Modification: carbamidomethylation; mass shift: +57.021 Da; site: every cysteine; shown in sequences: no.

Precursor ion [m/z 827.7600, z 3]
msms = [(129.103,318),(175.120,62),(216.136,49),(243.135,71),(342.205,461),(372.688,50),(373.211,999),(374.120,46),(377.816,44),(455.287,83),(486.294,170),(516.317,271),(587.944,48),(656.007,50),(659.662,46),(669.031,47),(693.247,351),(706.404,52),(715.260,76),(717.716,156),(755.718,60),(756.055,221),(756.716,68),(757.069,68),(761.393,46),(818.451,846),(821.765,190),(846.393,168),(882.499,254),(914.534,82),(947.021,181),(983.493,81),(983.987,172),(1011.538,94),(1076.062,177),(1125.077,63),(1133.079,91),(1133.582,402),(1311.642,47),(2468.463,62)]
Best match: SKDEEQ[+0.9840]KPQQRPDLAVDVLER
Match probability: 90%
Modifications: deamidation on Q6; Formula: C104H173N31O39; Intensity explained: 59%; Cleavages seen: 9 of 20; Protein: Leukocyte-associated immunoglobulin-like receptor 1 (LAIR1, Q6GTX8); Location: 199-219; Protein's organism: Homo sapiens; Measured neutral mass: 2480.258 Da; Stretches of unproven order: S1-K2, P8-D13, L14-D17, V18-E20
Annotated peaks: 818.451 y14++; 342.205 internal VLE; 1133.582 y19++; 516.317 y4; 882.499 y15++; 756.055 y19+++; 821.765 precursor-H2O+++; 947.021 y16++; 1076.062 y18++; 983.987 b17++ isotope; 846.393 b7; 717.716 y18+++; 1011.538 y17++; 914.534 y8; 983.493 b17++; 243.135 internal LE; 1125.077 y19-NH3++; 175.120 y1; 216.136 b2; 374.120 internal DEE

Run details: The sample was taken from Homo sapiens. Digestion protease: trypsin. Dissociation method: HCD.